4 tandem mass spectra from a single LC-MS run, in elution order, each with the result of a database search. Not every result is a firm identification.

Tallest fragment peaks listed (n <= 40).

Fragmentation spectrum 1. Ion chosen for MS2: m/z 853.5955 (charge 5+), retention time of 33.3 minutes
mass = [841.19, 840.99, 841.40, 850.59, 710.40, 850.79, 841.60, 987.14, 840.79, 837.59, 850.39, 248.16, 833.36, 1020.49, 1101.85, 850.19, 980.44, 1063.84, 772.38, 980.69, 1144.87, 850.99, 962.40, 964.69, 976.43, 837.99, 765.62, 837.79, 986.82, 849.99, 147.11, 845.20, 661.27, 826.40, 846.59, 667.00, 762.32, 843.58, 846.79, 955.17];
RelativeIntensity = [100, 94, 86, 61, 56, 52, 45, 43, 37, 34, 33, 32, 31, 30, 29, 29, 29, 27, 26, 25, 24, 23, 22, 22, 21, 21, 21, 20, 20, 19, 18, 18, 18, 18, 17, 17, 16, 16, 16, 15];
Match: RM[Oxidation]QNDTAENETTEKEEKSESRQERYEIEETETVTK [0.60]
Assignments: 841.19 = p-CH4SO^5 13C2, 840.99 = p-CH4SO^5 13C, 841.40 = p-CH4SO^5 13C3, 850.59 = p-NH3^5 13C2, 850.79 = p-NH3^5 13C3, 987.14 = y24^3 13C, 840.79 = p-CH4SO^5, 850.39 = p-NH3^5 13C, 248.16 = y2, 833.36 = b7, 1020.49 = y25^3, 850.19 = p-NH3^5, 962.40 = b8, 986.82 = y24^3, 849.99 = p-H2O^5, 147.11 = y1, 661.27 = b5, 762.32 = b6

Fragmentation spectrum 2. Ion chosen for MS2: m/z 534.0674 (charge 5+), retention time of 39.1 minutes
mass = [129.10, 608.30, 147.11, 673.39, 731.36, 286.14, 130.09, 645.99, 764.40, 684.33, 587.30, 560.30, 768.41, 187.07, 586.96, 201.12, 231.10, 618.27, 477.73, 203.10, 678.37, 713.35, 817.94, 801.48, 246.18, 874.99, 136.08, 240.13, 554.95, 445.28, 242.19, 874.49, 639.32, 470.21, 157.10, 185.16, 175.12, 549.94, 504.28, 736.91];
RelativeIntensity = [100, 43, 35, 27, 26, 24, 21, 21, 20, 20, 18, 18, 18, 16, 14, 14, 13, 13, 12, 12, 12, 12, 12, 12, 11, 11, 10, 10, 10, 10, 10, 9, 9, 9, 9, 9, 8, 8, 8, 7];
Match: LKTEGSDLC[Carbamidomethyl]DRVSEM[Oxidation]QKLDAQVK [0.99]
Calculated mass: 2665.3051 Da
Precursor mass error: -1.7 ppm
Explained intensity: 61%
Backbone bonds with an ion: 12 of 22
Source protein: Dolichyl-diphosphooligosaccharide--protein glycosyltransferase subunit 1 (RPN1, P04843)
Protein positions: 537-559
Assignments: 129.10 = y1-H2O, 608.30 = y15^3, 147.11 = y1, 673.39 = y6, 731.36 = b7, 130.09 = y1-NH3, 645.99 = y16^3, 684.33 = y17^3, 560.30 = y5, 187.07 = EG internal, 231.10 = TE internal, 203.10 = TE-CO internal, 713.35 = y18^3, 801.48 = y7, 246.18 = y2, 554.95 = y14^3, 445.28 = y4, 242.19 = b2

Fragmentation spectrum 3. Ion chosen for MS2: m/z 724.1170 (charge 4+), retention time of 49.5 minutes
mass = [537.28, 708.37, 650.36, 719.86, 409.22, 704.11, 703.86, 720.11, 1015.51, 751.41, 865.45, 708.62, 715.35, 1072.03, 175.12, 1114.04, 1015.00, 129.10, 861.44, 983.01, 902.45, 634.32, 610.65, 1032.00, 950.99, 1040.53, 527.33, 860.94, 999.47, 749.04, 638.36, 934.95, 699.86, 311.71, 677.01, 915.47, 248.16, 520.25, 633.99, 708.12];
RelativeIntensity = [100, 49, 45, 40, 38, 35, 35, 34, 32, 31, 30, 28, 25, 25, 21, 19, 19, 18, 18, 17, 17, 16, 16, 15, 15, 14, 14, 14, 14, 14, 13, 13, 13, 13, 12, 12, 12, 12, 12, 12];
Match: LREKLQEEM[Oxidation]LQREEAENTLQSFR [0.90]
Calculated mass: 2892.4400 Da
Precursor mass error: -0.4 ppm
Explained intensity: 60%
Backbone bonds with an ion: 9 of 22
Source protein: Vimentin (VIM, P08670)
Protein positions: 185-207
Assignments: 537.28 = y4, 650.36 = y5, 719.86 = p-NH3^4, 409.22 = y3, 720.11 = p-NH3^4 13C, 1015.51 = b16^2 13C, 751.41 = y6, 865.45 = y7, 1072.03 = b17^2, 175.12 = y1, 1114.04 = b18-NH3^2, 1015.00 = b16^2, 861.44 = y14^2 13C, 634.32 = b15^3 13C, 527.33 = b4, 860.94 = y14^2, 311.71 = b5-H2O^2, 677.01 = b16^3, 520.25 = y4-NH3, 633.99 = b15^3, 708.12 = p-CH4SO^4

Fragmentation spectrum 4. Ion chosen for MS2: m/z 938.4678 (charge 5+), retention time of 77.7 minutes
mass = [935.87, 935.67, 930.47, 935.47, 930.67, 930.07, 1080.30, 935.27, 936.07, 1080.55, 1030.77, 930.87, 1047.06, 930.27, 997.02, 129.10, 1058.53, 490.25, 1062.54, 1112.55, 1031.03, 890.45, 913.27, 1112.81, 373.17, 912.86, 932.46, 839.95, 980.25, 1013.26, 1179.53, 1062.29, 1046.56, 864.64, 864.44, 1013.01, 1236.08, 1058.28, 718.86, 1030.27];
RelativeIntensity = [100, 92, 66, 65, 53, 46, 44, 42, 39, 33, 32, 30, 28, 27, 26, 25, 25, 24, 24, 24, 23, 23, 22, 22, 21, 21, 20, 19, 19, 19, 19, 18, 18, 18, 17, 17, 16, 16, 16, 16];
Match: [Acetyl]-SLEAQAEKYSQKEDRYEEEIKVLSDKLKEAETRAEFAER [0.60]
Assignments: 1047.06 = y18^2 13C, 997.02 = y17^2, 490.25 = y8^2, 1046.56 = y18^2, 718.86 = y12^2

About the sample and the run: The sample was taken from Homo sapiens. Recorded for this sample: clinical group: histologically normal; time: fetal; material: gut; extract: basic reversed-phase peptide fractionation; method: basic reversed-phase fractionation, LTQ Orbitrap Elite; fraction: 07. Peptides were produced with trypsin as the protease. Fragmentation method: HCD.